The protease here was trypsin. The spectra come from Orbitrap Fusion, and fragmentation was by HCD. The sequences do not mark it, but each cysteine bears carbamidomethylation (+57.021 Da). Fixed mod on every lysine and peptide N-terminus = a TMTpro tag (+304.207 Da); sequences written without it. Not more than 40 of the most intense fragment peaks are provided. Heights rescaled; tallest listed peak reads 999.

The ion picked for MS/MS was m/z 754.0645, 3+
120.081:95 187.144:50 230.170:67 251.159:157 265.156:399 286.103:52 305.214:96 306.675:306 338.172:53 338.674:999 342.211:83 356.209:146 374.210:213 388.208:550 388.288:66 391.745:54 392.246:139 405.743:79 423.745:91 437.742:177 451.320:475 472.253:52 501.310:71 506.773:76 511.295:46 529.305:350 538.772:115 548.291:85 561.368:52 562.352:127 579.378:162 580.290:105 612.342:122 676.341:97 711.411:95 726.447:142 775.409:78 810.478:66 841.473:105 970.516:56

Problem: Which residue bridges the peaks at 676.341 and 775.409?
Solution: A residue mass of 99.068, that of valine (V), matches the observed gap of 99.068.

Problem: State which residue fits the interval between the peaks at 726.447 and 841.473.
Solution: Spacing 115.026 -> aspartate (D), residue mass 115.027.

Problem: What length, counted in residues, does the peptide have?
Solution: The peptide is 14 residues long.

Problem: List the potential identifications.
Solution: SHM[+15.9949]VVSDTLEDFQK
Probability: 99%
Runners-up: none found

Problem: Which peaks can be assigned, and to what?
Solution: F immonium 120.081 | b2++ 265.156 | whole tag 305.214 | b3++ 338.674 | b4++ 388.208 | b1 392.246 | b5++ 437.742 | y1 451.320 | b6-H2O++ 472.253 | a2 501.310 | b2-H2O 511.295 | b2 529.305 | b7++ 538.772 | y2-H2O 561.368 | y2-NH3 562.352 | y2 579.378 | b8-H2O++ 580.290 | b3-CH4SO 612.342 | b3 676.341 | b4-CH4SO 711.411 | y3 726.447 | b4 775.409 | b5-CH4SO 810.478 | y4 841.473 | y5 970.516

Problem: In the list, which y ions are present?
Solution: y1, y2, y3, y4 and y5.

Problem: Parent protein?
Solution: Bifunctional glutamate/proline--tRNA ligase (Eprs1, A0A8I6GJ92), residues 1429 to 1442; number of other genes with the same peptide: 1.

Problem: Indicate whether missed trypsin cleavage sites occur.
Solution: No missed sites.